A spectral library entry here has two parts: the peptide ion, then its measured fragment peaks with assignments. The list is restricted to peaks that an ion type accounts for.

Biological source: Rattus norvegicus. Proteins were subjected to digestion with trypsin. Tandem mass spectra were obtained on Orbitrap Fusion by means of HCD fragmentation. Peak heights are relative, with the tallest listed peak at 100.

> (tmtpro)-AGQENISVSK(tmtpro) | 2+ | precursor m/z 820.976
186.087 5 GQ internal
228.134 2 NI internal
244.093 2 EN internal
305.214 49 intact tag
315.130 3 GQE internal
348.257 31 a1
372.151 3 QEN internal
376.252 71 b1
405.279 2 a2
429.173 3 GQEN internal
433.273 20 b2
451.320 52 y1
520.342 4 y2-H2O
533.336 17 a3
538.352 100 y2
561.331 37 b3
637.420 32 y3
662.379 13 a4
690.374 41 b4
706.443 4 y4-H2O
724.452 83 y4
776.421 14 a5
787.391 5 b5-NH3
804.416 87 b5
811.970 13 precursor-H2O(2+)
837.536 21 y5
889.505 23 a6
899.492 4 b6-H2O
917.500 53 b6
934.546 2 y6-NH3
951.579 22 y6
976.539 8 a7
986.522 22 b7-H2O
1004.532 41 b7
1063.598 3 y7-NH3
1075.608 7 a8
1080.621 10 y7
1085.590 21 b8-H2O
1103.600 23 b8
1172.622 3 b9-H2O
1190.633 9 b9
1265.700 16 y9
Probability correct: 99%

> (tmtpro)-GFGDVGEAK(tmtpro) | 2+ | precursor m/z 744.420
305.215 70 intact tag
362.236 35 b1
451.320 71 y1
481.310 17 a2
509.305 22 b2
522.358 37 y2
651.402 8 y3
681.353 100 b4
708.421 38 y4
780.421 23 b5
807.490 33 y5
837.443 16 b6
938.492 9 a7
966.485 42 b7
979.538 12 y7
1037.523 25 b8
Probability correct: 99%

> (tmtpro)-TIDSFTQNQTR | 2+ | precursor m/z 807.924
120.081 7 imm F
158.092 7 y1-NH3
175.119 26 y1
259.140 6 y2-NH3
276.167 4 y2
305.215 20 intact tag
344.157 3 TQN internal
371.167 3 QNQ internal
378.267 6 a1
387.199 5 y3-NH3
404.226 4 y3
406.262 32 b1
491.351 4 a2
501.242 9 y4-NH3
501.335 2 b2-H2O
518.269 6 y4
519.346 8 b2
629.298 4 y5-NH3
634.373 31 b3
646.328 6 y5
703.396 3 b4-H2O
721.405 10 b4
747.375 7 y6
798.918 7 precursor-H2O(2+)
799.415 8 precursor-NH3(2+)
840.479 4 a5
850.461 3 b5-H2O
868.472 9 b5
894.443 7 y7
951.512 3 b6-H2O
963.463 4 y8-H2O
964.447 3 y8-NH3
969.521 7 b6
981.475 100 y8
1079.569 3 b7-H2O
1096.501 17 y9
1097.578 6 b7
1209.584 12 y10
1211.618 4 b8
Probability correct: 99%

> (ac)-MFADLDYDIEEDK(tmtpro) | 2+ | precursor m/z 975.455
120.081 63 imm F
136.076 13 imm Y
305.214 24 intact tag
321.127 52 b2
334.140 100 FAD internal
344.145 6 DLD internal
392.164 18 b3
394.123 4 DYD internal
415.182 12 ADLD internal
451.320 48 y1
507.191 13 b4
566.347 21 y2
620.273 4 b5
695.389 13 y3
806.420 5 y4-H2O
824.431 23 y4
937.517 6 y5
1052.541 10 y6
1215.607 7 y7
Probability correct: 99%

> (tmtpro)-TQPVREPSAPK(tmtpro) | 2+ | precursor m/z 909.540
305.215 34 intact tag
406.263 34 b1
451.320 19 y1
506.327 5 a2
516.310 11 b2-H2O
534.321 40 b2
544.824 6 y7(2+)
548.373 100 y2
619.409 22 y3
635.857 11 b9(2+)
642.884 11 y9(2+)
702.446 6 a4
730.442 19 b4
803.494 35 y5
869.517 11 b5-NH3
886.541 21 b5
900.535 19 precursor-H2O(2+)
901.028 70 precursor-NH3(2+)
914.524 7 y6-H2O
987.590 32 a6
998.558 24 b6-NH3
1015.584 29 b6
1071.609 5 y7-NH3
1088.635 7 y7
1171.673 13 a8
1199.668 10 b8
1242.712 42 a9
1253.682 8 b9-NH3
1267.736 9 y9-NH3
1270.706 23 b9
1284.759 23 y9
1395.789 7 y10-NH3
Probability correct: 99%

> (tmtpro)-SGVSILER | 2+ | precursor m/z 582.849
157.108 3 y1-H2O
158.092 10 y1-NH3
175.119 100 y1
226.119 5 GVS-H2O internal
244.129 4 GVS internal
287.135 8 y2-NH3
304.161 6 y2
305.214 6 intact tag
309.182 4 y5(2+)
314.207 3 SIL internal
357.213 3 GVSI internal
364.252 2 a1
392.246 6 b1
400.219 13 y3-NH3
417.246 7 y3
449.268 8 b2
513.305 2 y4-NH3
520.342 6 a3
530.329 5 y4
548.336 16 b3
573.844 9 precursor-H2O(2+)
600.334 2 y5-NH3
607.373 2 a4
617.359 21 y5
635.368 46 b4
716.430 2 y6
720.458 7 a5
730.442 10 b5-H2O
748.452 28 b5
773.451 10 y7
833.542 2 a6
861.536 13 b6
990.583 1 b7
Probability correct: 99%